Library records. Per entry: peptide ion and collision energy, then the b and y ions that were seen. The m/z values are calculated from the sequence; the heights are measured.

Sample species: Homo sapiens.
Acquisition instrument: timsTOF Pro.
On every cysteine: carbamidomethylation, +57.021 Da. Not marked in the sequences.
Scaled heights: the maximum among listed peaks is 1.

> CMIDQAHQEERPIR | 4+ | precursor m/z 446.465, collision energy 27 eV
335.703 : 0.28 (y5(2+)); 385.256 : 0.21 (y3); 400.225 : 0.37 (y6(2+)); 464.254 : 0.44 (y7(2+)); 520.189 : 0.37 (b4); 532.783 : 0.37 (y8(2+))
541.357 : 0.31 (y4); 568.302 : 0.39 (y9(2+)); 632.331 : 0.75 (y10(2+)); 648.248 : 0.17 (b5); 670.399 : 0.20 (y5); 689.845 : 1.00 (y11(2+))
746.387 : 0.43 (y12(2+)); 927.501 : 0.26 (y7)

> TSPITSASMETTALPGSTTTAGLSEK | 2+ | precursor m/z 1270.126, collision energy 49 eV
363.187 : 1.00 (y3); 500.271 : 0.44 (b5); 533.293 : 0.42 (y5); 604.330 : 0.41 (y6); 658.341 : 0.33 (b7); 745.373 : 0.19 (b8)
907.473 : 0.44 (y9); 1106.503 : 0.35 (b11); 1148.579 : 0.36 (y12); 1261.663 : 0.12 (y13); 1278.588 : 0.32 (b13); 1332.701 : 0.24 (y14)
1391.672 : 0.39 (b14); 1433.748 : 0.15 (y15); 1534.796 : 0.44 (y16)

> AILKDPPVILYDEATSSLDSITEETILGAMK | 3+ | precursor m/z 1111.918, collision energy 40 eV
406.212 : 0.39 (y4); 519.296 : 0.53 (y5); 541.334 : 0.69 (b5); 733.428 : 0.54 (y7); 734.408 : 1.00 (b13(2+)); 804.413 : 0.37 (y15(2+))
834.508 : 0.71 (b8); 862.470 : 0.34 (y8); 863.967 : 0.51 (b16(2+)); 898.453 : 0.63 (y17(2+)); 964.025 : 0.48 (b18(2+)); 991.513 : 0.73 (y9)
1021.538 : 0.73 (b19(2+)); 1065.054 : 0.43 (b20(2+)); 1121.596 : 0.47 (b21(2+)); 1194.080 : 0.30 (y22(2+)); 1292.677 : 0.15 (y12); 1397.209 : 0.59 (y26(2+))